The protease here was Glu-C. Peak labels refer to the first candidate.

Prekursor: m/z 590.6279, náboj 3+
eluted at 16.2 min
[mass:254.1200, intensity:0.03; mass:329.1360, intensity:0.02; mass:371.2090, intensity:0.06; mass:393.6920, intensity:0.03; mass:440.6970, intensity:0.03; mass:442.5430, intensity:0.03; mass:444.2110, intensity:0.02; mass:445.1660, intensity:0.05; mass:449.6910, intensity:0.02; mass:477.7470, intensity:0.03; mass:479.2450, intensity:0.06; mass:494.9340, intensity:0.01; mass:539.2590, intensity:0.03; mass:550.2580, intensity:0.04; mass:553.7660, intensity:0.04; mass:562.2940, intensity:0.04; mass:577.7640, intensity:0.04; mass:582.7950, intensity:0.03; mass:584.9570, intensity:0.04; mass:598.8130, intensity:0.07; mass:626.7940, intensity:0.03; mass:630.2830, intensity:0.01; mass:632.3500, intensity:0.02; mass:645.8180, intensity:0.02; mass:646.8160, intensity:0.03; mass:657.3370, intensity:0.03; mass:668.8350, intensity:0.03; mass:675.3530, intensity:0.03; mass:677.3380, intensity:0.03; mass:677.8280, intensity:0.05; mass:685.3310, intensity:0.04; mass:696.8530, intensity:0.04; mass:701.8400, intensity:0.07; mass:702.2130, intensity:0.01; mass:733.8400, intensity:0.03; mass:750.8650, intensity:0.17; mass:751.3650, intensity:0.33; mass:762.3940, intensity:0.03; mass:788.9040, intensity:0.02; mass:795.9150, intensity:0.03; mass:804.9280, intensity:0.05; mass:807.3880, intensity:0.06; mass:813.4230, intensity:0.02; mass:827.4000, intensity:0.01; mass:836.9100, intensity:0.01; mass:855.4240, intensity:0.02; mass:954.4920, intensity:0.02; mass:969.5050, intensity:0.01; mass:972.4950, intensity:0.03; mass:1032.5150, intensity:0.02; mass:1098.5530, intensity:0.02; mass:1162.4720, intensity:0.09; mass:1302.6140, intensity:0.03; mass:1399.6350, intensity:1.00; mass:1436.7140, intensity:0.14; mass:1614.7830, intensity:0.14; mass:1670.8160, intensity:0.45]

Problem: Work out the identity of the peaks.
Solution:
y7: 855.4240
y9: 1098.5530
y11: 1302.6140
y12: 1399.6350
y13^2: 750.8650
y14^2: 807.3880
y15: 1670.8160
b10: 972.4950
y13-CH4SO: 1436.7140
y15-NH3^2: 827.4000
b10-H2O^2: 477.7470
precursor-NH3^3: 584.9570

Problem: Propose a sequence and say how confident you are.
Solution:
- VGITPGM[+15.9949]KDGEKFVFE, 98%

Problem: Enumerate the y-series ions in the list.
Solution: y7, y9, y11, y12, y13, y14 and y15.

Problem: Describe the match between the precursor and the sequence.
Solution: From the calculated m/z, 590.6308, an error of -4.9 ppm follows.